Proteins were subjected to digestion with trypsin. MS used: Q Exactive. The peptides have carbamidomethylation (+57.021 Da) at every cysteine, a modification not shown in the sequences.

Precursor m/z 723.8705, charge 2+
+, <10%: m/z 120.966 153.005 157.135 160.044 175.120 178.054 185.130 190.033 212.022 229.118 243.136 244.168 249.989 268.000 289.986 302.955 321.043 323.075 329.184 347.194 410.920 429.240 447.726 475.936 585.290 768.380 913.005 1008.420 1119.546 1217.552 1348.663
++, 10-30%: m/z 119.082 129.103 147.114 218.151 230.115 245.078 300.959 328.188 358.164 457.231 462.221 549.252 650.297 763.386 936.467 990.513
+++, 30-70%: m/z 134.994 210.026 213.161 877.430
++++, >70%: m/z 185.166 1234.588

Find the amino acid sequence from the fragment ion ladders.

Converting the precursor at m/z 723.8705 (2+) to neutral mass gives 1445.726 Da.

y ions in order from the C-terminus, measured from water plus a proton (19.018):
y1 147.114: +128.096 = K
y2 218.151: +71.037 = A
y3 347.194: +129.043 = E
y4 462.221: +115.027 = D
y5 549.252: +87.031 = S
y6 650.297: +101.045 = T
y7 763.386: +113.089 = L/I
y8 877.430: +114.044 = N
y9 990.513: +113.083 = L/I
y11 1234.588: +244.075 = possibly D + E, or M(+15.99) + P
The gap from the last y ion to the whole peptide (MH+) is 212.15, which corresponds to possibly L/I + V

From the N-terminus, the b series, with one proton (1.007) as its origin:
b2 213.161: +212.154 = possibly L/I + V
b3 328.188: +115.027 = D
b4 457.231: +129.043 = E

These singly charged ions give only part of the sequence: {212.154}DELNLTSDEAK. Leu and Ile weigh the same, so both are written L.

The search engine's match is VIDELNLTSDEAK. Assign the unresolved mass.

VI accounts for the 212.154 gap (calc. 212.152).
The peptide's calculated mass is 1445.725 Da.

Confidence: near certain, 99%
Peak assignments: y1-H2O (129.103), y1 (147.114), a2 (185.166), b2 (213.161), y2 (218.151), int(ID) (229.118), int(EL) (243.136), int(DE) (245.078), b3 (328.188), y3-H2O (329.184), y3 (347.194), int(IDE) (358.164), b4 (457.231), y4 (462.221), y5 (549.252), y6 (650.297), y7 (763.386), y8 (877.430), y9 (990.513), y11-NH3 (1217.552), y11 (1234.588)